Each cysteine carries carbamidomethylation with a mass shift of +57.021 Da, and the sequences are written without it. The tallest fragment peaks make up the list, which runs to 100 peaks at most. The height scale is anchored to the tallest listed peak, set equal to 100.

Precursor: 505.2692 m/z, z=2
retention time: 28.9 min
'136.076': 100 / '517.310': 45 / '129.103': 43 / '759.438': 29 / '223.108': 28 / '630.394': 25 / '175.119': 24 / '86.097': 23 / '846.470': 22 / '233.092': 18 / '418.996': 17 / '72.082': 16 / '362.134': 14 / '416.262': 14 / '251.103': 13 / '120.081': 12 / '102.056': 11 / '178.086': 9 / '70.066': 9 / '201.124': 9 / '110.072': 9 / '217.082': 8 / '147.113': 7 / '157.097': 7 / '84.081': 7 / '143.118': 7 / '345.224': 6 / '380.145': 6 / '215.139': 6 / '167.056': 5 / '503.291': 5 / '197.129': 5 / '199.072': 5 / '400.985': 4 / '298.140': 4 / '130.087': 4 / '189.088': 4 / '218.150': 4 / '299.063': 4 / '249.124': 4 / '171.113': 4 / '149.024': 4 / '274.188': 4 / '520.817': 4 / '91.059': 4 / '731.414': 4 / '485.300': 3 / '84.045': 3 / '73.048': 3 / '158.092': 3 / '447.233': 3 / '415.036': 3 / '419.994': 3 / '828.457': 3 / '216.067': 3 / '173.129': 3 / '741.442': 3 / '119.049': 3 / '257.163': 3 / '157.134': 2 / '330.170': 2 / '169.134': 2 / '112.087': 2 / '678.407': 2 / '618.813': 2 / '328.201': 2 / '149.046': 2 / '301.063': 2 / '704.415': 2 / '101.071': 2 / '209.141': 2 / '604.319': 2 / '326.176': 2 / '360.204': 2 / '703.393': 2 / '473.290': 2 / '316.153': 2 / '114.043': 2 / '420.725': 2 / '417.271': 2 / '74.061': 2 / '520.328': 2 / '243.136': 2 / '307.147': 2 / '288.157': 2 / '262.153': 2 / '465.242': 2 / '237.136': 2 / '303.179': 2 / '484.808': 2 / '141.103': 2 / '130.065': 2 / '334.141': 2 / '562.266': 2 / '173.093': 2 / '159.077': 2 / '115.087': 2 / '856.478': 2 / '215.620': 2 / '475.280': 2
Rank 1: YSEITAAVR (confident, 99%)
Formula: C44H72N12O15
Calculated mass: 1008.5240 Da
Intensity explained: 62%
Bond coverage: 8 of 8
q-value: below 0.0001
Observed mass: 1008.524 Da
Fragment assignments:
  175.119 y1
  274.188 y2
  345.224 y3
  416.262 y4
  517.310 y5
  630.394 y6
  759.438 y7
  846.470 y8
  251.103 b2
  380.145 b3
  158.092 y1-NH3
  257.163 y2-NH3
  328.201 y3-NH3
  828.457 y8-H2O
  233.092 b2-H2O
  362.134 b3-H2O
  223.108 a2
  143.118 internal-AV-CO
  171.113 internal-AV
  173.093 internal-TA
  189.088 internal-SE-CO
  197.129 internal-IT-H2O
  199.072 internal-SE-H2O
  215.139 internal-IT
  217.082 internal-SE
  243.136 internal-EI
  72.082 immonium V
  74.061 immonium T
  84.045 immonium E-H2O
  86.097 immonium L/I
  102.056 immonium E
  112.087 immonium R-NH3
  136.076 immonium Y

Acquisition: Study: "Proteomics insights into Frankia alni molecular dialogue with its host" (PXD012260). Material from Frankia alni ACN14a was analysed. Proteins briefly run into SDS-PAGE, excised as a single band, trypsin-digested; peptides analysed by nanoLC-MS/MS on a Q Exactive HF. Conditions of this sample: strain: ACN14a. Protein digestion was performed with trypsin.